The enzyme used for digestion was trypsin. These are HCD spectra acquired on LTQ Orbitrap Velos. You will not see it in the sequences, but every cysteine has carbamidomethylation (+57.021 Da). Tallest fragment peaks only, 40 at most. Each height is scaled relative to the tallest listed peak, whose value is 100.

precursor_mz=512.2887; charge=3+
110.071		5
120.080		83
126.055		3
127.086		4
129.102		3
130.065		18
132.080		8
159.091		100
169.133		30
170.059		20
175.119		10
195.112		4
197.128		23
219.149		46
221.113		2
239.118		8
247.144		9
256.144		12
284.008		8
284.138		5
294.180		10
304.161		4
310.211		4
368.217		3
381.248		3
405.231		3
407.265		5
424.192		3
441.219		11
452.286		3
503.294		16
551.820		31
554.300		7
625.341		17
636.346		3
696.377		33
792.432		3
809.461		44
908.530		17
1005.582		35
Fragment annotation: [(175.119, "y1 +R"), (304.161, "y2 +E"), (441.219, "y3 +H"), (221.113, "y3++"), (554.300, "y4 +L"), (625.341, "y5 +A"), (696.377, "y6 +A"), (809.461, "y7 +I"), (405.231, "y7++"), (908.530, "y8 +V"), (1005.582, "y9 +P"), (503.294, "y9++"), (551.820, "y10++ +P"), (368.217, "y10+++"), (247.144, "b2 +FV"), (424.192, "y3-NH3"), (792.432, "y7-NH3"), (636.346, "y11-NH3++"), (219.149, "a2"), (169.133, "internal PV-CO"), (195.112, "internal PP"), (197.128, "internal PV"), (256.144, "internal WP-CO"), (284.138, "internal WP"), (294.180, "internal PPV"), (310.211, "internal PVI"), (381.248, "internal PVIA"), (407.265, "internal PPVI"), (452.286, "internal PVIAA"), (110.071, "imm H"), (120.080, "imm F"), (159.091, "imm W")]
Match: FVWPPVIAALHER (prob. 99%)
Mods: none | Precursor mass error: -0.9 ppm | Share of listed intensity explained: 89% | Bonds covered: 11 of 12 | Precursor neutral mass: 1533.844 Da